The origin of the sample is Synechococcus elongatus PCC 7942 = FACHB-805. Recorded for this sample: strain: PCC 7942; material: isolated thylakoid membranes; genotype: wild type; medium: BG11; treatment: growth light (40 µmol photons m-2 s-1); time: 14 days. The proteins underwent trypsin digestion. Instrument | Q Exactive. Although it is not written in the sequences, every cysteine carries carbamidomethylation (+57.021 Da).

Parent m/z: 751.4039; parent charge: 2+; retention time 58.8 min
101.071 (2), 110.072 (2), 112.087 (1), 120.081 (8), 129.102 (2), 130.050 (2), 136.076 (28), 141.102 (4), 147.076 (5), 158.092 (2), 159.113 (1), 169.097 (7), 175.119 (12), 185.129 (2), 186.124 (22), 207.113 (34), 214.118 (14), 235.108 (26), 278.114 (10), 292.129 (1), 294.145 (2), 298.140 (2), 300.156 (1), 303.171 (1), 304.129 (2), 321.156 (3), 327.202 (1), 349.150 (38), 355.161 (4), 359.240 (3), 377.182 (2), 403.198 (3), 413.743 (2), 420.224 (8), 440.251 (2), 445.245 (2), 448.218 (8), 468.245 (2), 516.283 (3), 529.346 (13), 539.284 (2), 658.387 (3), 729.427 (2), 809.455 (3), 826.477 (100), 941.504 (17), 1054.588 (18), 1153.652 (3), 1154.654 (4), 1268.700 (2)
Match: AYNVLDPAEGIALR, probability 0.99
Modified residues: none; Calculated monoisotopic mass: 1500.7936 Da; Error: -0.3 ppm; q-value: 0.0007; Precursor neutral mass: 1500.793 Da; Order not shown by the fragments: A1-Y2, G10-I11, A12-L13
Marked peaks: immonium R-NH3 112.087; immonium Y 136.076; internal PA-CO 141.102; y1-NH3 158.092; internal PA 169.097; y1 175.119; internal IA 185.129; internal NV-CO 186.124; a2 207.113; internal NV 214.118; b2 235.108; internal YN 278.114; internal PAE 298.140; internal EGI 300.156; a3 321.156; internal NVL 327.202; b3 349.150; internal PAEG 355.161; y3 359.240; internal YNV 377.182; y8^2+ 413.743; a4 420.224; b4 448.218; internal PAEGI 468.245; y5 529.346; internal PAEGIA 539.284; y6 658.387; y7 729.427; y8-NH3 809.455; y8 826.477; y9 941.504; y10 1054.588; y11 1153.652; y11 isotope 1154.654